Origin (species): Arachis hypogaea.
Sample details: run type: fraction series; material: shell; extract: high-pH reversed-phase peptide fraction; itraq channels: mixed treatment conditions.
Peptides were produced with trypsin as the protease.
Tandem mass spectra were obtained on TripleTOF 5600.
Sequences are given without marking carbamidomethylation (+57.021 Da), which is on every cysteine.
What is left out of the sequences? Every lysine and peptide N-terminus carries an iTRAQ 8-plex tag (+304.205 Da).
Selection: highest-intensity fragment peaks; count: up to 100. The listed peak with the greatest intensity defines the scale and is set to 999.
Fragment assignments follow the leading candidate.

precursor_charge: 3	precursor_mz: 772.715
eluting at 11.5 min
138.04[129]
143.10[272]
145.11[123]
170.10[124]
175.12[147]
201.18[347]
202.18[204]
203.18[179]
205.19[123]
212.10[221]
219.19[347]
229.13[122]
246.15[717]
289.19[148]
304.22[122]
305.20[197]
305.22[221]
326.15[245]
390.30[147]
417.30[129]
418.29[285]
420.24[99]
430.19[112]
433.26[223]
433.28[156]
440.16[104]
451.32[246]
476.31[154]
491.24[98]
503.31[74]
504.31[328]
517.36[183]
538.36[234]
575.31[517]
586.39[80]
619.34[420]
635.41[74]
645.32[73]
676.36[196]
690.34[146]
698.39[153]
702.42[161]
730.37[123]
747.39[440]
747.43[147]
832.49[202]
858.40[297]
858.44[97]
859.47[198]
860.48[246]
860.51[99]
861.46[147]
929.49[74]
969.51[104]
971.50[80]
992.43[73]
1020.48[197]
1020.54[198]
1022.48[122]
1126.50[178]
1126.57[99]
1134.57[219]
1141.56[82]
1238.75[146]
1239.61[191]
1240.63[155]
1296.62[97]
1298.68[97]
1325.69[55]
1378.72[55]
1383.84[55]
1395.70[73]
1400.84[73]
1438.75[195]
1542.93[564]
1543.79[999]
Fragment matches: y1+ (451.32); y3+ (698.39); y4+ (858.40); y5+ (971.50); y8+ (1296.62); b2+ (504.31); b3+ (619.34); b4+ (676.36); b5+ (747.39); b6+ (860.48); b5-NH3+ (730.37); a2+ (476.31); a6+ (832.49)
Best match: QADGALCPNNLCCSK
Chance of being right: 99%
Modified residues: only the fixed ones | Intensity explained: 20% | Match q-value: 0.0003 | Organism: Arachis hypogaea | Precursor neutral mass: 2315.123 Da | Residues whose order the peaks leave open: Q1-A2, P8-N10, C13-S14